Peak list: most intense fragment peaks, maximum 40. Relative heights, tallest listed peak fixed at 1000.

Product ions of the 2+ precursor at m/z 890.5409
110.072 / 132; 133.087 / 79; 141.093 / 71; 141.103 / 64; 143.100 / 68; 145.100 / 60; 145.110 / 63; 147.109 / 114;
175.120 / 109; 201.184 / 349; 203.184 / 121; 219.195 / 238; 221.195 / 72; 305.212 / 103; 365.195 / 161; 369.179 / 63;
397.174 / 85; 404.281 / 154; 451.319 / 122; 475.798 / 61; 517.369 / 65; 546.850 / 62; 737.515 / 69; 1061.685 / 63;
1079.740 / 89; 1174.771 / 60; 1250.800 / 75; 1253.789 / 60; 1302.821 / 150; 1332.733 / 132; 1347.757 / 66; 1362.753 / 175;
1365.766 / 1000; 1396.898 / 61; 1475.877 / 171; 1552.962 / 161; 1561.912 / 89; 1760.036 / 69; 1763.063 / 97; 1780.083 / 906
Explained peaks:
  175.12 y1
  1061.69 y6
  1174.77 y7
  1302.82 y8
  1552.96 y10
  365.20 b3
  1780.08 prec
  110.07 imm(H)
  305.21 tag ion
First choice: VQHIQLLQK[+304.2054]NVR, 0.90
PTMs: an iTRAQ 8-plex tag on K9
Monoisotopic mass: 1779.0786 Da
Intensity explained: 31%
Protein match: Fibrinogen alpha chain (FGA, P02671)
Position in protein: 149-160
Taxon: Homo sapiens
Observed mass: 1779.067 Da

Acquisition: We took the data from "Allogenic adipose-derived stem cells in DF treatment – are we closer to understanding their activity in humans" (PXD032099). Organism of origin: Homo sapiens. Sample conditions: material: wound scraping; clinical group: neuropathic diabetic foot ulcer. The digesting enzyme was trypsin. MS used: Q Exactive. Where isotope peaks gave a fragment's charge, it was converted to its singly charged m/z.